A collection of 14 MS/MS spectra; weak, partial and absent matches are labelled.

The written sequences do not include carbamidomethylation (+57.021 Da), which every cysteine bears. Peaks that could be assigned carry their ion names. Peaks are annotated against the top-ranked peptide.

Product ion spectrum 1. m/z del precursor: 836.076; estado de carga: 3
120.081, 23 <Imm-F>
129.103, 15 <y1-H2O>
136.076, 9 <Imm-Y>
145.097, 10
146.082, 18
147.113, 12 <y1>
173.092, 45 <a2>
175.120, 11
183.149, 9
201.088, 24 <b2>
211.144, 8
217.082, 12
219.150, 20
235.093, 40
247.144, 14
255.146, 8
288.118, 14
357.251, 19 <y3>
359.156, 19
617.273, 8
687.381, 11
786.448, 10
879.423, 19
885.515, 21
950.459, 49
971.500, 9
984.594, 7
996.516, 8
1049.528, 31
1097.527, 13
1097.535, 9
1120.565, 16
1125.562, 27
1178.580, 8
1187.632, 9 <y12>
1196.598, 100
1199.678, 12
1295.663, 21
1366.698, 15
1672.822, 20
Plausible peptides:
* AEEGVDVYAFTHNETSTGVAAPIK (prob. 60%)
* none of these (prob. 40%)
Measured neutral mass: 2505.206 Da

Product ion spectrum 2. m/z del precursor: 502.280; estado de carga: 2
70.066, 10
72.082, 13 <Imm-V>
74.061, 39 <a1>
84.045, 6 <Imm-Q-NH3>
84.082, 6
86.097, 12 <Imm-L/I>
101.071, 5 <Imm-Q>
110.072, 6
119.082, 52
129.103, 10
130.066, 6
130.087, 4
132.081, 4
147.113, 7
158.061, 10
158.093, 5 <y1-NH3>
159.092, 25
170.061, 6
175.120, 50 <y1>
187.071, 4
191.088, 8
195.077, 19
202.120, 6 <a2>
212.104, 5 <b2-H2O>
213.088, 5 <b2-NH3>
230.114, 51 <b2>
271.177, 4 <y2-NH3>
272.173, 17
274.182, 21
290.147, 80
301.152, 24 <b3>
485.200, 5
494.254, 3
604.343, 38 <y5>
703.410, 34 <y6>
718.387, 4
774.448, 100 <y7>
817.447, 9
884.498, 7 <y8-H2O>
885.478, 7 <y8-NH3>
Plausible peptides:
* TQAVTSQIR (prob. 99%)
Mods: none
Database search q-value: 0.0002
Protein's organism: Streptomyces rimosus
Measured neutral mass: 1002.545 Da

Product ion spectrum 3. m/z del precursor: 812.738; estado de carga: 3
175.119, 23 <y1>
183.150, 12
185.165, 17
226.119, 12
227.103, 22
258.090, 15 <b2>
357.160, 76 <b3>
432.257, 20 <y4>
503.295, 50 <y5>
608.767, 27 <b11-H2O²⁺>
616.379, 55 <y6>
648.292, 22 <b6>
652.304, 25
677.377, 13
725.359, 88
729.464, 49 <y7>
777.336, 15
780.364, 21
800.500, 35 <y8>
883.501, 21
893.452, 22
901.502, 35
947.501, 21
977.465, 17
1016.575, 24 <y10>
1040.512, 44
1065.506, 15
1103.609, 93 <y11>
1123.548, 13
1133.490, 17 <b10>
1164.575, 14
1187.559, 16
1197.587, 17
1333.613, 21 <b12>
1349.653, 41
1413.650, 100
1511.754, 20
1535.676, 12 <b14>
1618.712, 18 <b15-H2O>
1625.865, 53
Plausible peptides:
* CPVPGHPCLDTVSDTALLAAVSR (prob. 99%)
Mods: only the fixed ones
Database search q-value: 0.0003
Protein's organism: Streptomyces rimosus
Measured neutral mass: 2435.192 Da

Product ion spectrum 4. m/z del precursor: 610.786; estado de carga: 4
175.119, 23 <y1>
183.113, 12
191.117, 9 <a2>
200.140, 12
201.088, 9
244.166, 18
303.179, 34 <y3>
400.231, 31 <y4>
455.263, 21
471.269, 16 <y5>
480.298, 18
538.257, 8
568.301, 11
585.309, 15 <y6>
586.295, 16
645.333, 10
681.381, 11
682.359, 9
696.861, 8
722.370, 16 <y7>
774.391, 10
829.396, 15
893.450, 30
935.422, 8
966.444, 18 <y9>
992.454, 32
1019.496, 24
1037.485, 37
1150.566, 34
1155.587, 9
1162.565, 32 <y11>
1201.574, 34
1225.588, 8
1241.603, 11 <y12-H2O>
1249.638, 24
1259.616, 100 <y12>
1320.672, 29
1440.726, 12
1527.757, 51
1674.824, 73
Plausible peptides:
* AFHDACTALGHPPVEDHNAPGAR (prob. 90%)
Mods: only the fixed ones
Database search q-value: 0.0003
Protein's organism: Streptomyces rimosus
Measured neutral mass: 2439.115 Da

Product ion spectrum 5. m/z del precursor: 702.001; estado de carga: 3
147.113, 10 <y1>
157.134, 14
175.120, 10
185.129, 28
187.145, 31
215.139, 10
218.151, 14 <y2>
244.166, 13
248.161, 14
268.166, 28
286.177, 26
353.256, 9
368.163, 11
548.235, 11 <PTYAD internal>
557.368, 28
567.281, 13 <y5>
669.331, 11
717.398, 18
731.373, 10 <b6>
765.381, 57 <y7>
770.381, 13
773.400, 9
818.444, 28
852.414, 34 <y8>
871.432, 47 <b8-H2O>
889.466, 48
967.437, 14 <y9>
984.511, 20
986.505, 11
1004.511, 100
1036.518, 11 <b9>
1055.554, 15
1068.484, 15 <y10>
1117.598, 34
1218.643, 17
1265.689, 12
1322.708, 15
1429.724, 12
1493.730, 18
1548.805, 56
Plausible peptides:
* KVTESWTGFTDSPTYADAK (prob. 90%)
Mods: none
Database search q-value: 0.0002
Protein's organism: Streptomyces rimosus
Measured neutral mass: 2102.981 Da

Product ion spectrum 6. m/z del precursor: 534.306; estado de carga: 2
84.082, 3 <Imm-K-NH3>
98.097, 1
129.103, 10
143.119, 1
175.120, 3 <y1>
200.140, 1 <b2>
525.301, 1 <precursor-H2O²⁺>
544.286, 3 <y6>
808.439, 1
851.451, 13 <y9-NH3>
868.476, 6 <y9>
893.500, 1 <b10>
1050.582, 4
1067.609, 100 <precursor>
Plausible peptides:
* AKPARPSGGAR (prob. 90%)
Mods: none
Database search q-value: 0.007
Protein's organism: Streptomyces rimosus
Measured neutral mass: 1066.597 Da

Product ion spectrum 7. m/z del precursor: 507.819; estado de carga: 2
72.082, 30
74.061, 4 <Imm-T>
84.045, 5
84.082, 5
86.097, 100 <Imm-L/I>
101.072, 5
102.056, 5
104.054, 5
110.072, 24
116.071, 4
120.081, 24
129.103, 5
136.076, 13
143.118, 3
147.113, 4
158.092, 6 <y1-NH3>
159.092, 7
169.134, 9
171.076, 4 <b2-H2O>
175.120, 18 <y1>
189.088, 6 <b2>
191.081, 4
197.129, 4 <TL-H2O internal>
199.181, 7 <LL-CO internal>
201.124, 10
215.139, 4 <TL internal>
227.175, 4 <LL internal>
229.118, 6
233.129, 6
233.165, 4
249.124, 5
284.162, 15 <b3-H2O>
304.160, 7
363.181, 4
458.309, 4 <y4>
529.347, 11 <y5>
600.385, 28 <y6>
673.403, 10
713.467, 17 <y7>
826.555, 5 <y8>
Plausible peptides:
* STLLAALLGR (prob. 99%)
Mods: none
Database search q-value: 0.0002
Protein's organism: Streptomyces rimosus
Measured neutral mass: 1013.623 Da

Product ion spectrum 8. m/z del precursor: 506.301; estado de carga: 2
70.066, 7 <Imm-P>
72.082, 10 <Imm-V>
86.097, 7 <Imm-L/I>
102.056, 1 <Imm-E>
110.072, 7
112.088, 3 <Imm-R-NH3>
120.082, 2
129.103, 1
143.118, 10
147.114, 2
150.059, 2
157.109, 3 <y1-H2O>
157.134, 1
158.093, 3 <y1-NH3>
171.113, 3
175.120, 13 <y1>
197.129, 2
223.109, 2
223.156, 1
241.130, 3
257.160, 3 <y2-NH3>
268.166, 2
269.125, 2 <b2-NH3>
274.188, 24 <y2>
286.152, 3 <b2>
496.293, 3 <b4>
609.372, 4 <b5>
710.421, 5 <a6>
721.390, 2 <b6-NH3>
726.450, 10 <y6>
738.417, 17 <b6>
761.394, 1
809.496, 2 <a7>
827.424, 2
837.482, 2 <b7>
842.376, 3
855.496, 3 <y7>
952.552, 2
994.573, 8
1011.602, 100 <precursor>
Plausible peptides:
* REPILEVR (prob. 99%)
Mods: none
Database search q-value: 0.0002
Protein's organism: Streptomyces rimosus
Measured neutral mass: 1010.587 Da

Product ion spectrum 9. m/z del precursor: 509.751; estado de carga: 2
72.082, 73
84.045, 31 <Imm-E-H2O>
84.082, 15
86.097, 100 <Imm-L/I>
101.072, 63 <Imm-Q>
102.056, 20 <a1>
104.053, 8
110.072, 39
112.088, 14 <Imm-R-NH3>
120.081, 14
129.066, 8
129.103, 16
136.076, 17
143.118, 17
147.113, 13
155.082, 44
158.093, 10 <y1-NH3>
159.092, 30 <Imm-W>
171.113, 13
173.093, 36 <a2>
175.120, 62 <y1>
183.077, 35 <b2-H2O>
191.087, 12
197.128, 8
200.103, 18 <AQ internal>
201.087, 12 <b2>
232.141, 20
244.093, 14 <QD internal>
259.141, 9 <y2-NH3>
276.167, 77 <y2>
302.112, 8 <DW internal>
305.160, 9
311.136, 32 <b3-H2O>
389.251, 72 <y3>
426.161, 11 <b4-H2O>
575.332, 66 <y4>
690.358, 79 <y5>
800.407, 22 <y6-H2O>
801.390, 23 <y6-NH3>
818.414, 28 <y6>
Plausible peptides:
* EAQDWITR (prob. 99%)
Mods: none
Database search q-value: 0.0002
Protein's organism: Streptomyces rimosus
Measured neutral mass: 1017.487 Da

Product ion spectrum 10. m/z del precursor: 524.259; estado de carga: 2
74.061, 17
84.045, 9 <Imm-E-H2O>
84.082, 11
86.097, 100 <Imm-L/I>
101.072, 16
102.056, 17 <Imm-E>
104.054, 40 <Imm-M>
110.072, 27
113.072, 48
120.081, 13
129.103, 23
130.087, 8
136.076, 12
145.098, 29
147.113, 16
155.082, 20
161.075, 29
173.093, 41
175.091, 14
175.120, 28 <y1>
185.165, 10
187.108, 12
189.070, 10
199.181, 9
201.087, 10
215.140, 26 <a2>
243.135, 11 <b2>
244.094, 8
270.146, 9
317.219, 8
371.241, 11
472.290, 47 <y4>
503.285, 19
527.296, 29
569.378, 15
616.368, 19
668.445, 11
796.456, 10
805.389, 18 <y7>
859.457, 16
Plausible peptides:
* LESMDPSLR (prob. 90%)
Mods: none
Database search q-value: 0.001
Protein's organism: Streptomyces rimosus
Measured neutral mass: 1046.503 Da

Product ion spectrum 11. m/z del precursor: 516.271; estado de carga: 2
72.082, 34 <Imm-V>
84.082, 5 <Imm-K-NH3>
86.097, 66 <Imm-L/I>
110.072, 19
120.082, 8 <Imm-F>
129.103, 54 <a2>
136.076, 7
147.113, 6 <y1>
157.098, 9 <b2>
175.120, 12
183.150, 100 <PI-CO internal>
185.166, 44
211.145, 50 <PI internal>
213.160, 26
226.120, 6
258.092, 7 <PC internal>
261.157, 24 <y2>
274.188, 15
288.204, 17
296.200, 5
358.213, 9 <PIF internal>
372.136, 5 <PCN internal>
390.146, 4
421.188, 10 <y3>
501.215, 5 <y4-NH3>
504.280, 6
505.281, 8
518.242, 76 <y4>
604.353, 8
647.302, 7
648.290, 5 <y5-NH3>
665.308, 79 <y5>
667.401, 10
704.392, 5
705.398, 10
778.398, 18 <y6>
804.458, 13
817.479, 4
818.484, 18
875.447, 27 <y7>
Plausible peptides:
* GVPIFPCNK (prob. 99%)
Mods: only the fixed ones
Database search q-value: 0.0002
Protein's organism: Streptomyces rimosus
Measured neutral mass: 1030.527 Da

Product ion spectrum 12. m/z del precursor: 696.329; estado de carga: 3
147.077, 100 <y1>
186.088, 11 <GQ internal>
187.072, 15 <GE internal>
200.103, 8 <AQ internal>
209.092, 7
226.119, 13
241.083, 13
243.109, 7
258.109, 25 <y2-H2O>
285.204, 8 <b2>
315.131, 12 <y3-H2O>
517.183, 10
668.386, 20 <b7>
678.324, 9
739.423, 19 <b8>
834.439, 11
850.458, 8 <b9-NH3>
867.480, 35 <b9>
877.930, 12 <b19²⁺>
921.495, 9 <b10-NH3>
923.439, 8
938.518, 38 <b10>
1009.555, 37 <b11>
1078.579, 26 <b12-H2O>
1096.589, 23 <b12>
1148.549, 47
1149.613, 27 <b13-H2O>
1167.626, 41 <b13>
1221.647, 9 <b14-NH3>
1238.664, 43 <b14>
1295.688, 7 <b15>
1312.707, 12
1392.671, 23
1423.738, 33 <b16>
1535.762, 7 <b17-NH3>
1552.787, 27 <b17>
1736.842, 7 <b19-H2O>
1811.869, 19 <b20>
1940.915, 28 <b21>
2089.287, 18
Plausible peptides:
* KRPGSAAAQAASAAGQESDGEQ (prob. 99%)
Mods: none
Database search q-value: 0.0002
Protein's organism: Streptomyces rimosus
Measured neutral mass: 2085.965 Da

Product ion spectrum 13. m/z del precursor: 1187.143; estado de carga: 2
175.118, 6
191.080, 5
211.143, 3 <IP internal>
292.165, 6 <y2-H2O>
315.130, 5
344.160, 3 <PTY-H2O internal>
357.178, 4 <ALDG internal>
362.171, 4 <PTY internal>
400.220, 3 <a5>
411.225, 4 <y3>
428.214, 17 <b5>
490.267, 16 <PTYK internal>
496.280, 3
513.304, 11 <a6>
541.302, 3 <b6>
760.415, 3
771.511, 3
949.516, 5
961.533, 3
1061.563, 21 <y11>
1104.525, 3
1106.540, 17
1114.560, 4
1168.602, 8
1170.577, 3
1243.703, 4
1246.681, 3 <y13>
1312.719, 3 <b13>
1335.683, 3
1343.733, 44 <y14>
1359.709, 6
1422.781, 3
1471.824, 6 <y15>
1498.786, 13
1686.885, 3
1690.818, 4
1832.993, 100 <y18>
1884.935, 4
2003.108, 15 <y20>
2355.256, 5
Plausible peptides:
* AALDGIPTYKPGKPAATGGPVTYK (prob. 90%)
Mods: none
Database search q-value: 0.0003
Protein's organism: Streptomyces rimosus
Measured neutral mass: 2372.271 Da

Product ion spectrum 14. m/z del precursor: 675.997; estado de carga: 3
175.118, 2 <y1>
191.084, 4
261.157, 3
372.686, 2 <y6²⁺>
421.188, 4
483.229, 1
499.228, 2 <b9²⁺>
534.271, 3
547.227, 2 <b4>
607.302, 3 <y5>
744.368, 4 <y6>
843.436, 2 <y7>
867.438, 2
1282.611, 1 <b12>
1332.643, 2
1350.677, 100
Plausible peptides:
* RTECPPANASVVHASHHR (prob. 90%)
Mods: only the fixed ones
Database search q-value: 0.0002
Protein's organism: Streptomyces rimosus
Measured neutral mass: 2024.969 Da

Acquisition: Organism of origin: Streptomyces rimosus subsp. rimosus. Digestion: trypsin. Instrument of acquisition: Q Exactive HF. The software merged each recognised isotope cluster into one peak at charge 1.